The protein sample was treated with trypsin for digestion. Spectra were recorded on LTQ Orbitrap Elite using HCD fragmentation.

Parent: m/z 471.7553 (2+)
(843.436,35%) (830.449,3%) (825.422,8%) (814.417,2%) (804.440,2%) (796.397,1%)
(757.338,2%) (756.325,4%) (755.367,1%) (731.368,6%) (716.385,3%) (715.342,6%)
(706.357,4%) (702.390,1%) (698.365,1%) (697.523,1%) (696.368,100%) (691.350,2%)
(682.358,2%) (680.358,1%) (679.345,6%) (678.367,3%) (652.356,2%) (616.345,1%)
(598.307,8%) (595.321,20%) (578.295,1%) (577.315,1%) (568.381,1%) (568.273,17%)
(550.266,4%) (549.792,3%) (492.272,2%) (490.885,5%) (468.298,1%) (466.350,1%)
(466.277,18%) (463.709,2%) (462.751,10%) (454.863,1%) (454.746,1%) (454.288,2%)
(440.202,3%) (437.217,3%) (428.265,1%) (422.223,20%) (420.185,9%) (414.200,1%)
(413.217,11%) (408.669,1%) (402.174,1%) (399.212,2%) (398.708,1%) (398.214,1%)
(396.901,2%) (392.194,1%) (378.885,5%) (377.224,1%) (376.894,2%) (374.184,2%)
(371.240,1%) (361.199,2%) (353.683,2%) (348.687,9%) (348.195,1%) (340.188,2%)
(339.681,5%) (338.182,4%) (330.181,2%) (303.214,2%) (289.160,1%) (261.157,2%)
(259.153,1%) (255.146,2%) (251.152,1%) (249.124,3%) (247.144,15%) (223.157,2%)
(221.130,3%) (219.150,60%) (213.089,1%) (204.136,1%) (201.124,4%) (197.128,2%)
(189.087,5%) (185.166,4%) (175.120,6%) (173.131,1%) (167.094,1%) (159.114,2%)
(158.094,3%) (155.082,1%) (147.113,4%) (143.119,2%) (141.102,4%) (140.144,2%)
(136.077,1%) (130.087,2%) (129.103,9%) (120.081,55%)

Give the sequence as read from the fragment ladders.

The uncharged mass of the precursor at m/z 471.7553 (2+) is 941.496 Da.

y series from the C-terminal end, starting value H2O + H+ (19.018):
y1 147.113: +128.095 = K
y2 303.214: +156.101 = R
y3 466.277: +163.063 = Y
y4 595.321: +129.044 = E
y5 696.368: +101.047 = T
y6 843.436: +147.068 = F
What is left from the last y ion to MH+: 99.07 = V

b series, read from the N-terminus, beginning at a proton (1.007):
b2 247.144: +246.137 = a gap that may be F + V (this step gives no order)
b3 348.195: +101.051 = T
b? 796.397: +448.202 = unidentified residues
From the end of the b ladder to the whole peptide (MH+, less water): 128.10 = K

Matched to VFTEYRK, 941.497 Da calc.

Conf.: confident, 99%
What each peak is: 147.113 y1; 303.214 y2; 466.277 y3; 595.321 y4; 696.368 y5; 348.687 y5^2; 843.436 y6; 422.223 y6^2; 247.144 b2; 348.195 b3; 796.397 b6; 398.708 b6^2; 129.103 y1-H2O; 130.087 y1-NH3; 577.315 y4-H2O; 578.295 y4-NH3; 289.160 y4-H2O^2; 679.345 y5-NH3; 339.681 y5-H2O^2; 825.422 y6-H2O; 413.217 y6-H2O^2; 330.181 b3-H2O; 219.150 a2; 462.751 prec-H2O^2; 221.130 internal FT-CO; 249.124 internal FT; 550.266 internal TEYR; 120.081 F immonium; 136.077 Y immonium